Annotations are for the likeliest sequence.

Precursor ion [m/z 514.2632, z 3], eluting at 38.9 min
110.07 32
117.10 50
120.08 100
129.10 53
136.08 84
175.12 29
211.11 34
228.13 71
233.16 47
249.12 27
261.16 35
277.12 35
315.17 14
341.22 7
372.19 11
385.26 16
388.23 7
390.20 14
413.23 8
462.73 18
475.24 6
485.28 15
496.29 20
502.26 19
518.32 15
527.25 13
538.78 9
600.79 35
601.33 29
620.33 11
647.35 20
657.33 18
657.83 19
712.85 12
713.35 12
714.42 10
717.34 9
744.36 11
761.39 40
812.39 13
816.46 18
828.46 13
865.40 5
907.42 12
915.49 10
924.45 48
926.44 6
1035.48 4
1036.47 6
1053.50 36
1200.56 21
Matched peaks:
- 120.08: immonium F
- 136.08: immonium Y
- 228.13: b2
- 129.10: y1-H2O
- 924.45: y7
- 233.16: IF-CO internal
- 761.39: y6
- 1053.50: y8
- 277.12: FE internal
- 600.79: y9++
- 261.16: IF internal
- 211.11: b2-NH3
- 249.12: FE-CO internal
- 1200.56: y9
- 647.35: y5
- 657.83: y10++ M+1
- 462.73: y7++
- 657.33: y10++
- 390.20: IFE internal
- 527.25: y8++
- 713.35: y11-NH3++ M+1
- 712.85: y11-NH3++
- 907.42: y7-NH3
- 372.19: IFE-H2O internal
- 744.36: y6-NH3
- 341.22: b3
- 1036.47: y8-NH3
- 1035.48: y8-H2O
Best candidate: VQIFEYNENTRK, 99%
Explained intensity: 70% | Source protein: Nucleoporin SEH1 (Seh1l, Q8R2U0) | Taxon: Mus musculus | Measured neutral mass: 1539.768 Da

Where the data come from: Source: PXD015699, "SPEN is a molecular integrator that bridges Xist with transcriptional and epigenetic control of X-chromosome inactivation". The sample material stems from Mus musculus. Experimental condition: material: nuclear extract; extract: GFP-trap immunoprecipitate. Digestion protease: trypsin. The instrument was Q Exactive HF-X, and the fragmentation method was HCD.